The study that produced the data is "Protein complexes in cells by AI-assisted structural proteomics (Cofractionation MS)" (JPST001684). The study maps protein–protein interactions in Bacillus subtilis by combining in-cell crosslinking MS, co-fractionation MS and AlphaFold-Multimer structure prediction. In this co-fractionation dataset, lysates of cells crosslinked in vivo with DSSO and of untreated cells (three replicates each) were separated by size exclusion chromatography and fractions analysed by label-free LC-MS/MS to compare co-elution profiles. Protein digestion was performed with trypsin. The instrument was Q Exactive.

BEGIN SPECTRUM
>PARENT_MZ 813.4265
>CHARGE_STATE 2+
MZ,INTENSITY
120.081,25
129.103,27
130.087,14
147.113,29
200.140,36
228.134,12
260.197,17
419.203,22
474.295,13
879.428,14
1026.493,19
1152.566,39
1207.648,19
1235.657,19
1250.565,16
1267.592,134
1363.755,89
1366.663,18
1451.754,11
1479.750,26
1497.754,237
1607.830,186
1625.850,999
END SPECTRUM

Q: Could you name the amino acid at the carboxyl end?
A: Lysine [K].

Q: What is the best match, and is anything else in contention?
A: FDRFMALRDDVLK
P(correct): 99%
Could also be: none found

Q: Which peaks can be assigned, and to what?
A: 1625.850 = p, 1267.592 = b(10), 1363.755 = y(11), 1152.566 = b(9), 147.113 = y(1), 129.103 = y(1)-H2O, 1479.750 = b(12), 120.081 = imm(F), 419.203 = b(3), 1207.648 = y(10), 1366.663 = b(11), 260.197 = y(2), 1250.565 = b(10)-NH3, 130.087 = y(1)-NH3, 474.295 = y(4), 1451.754 = a(12)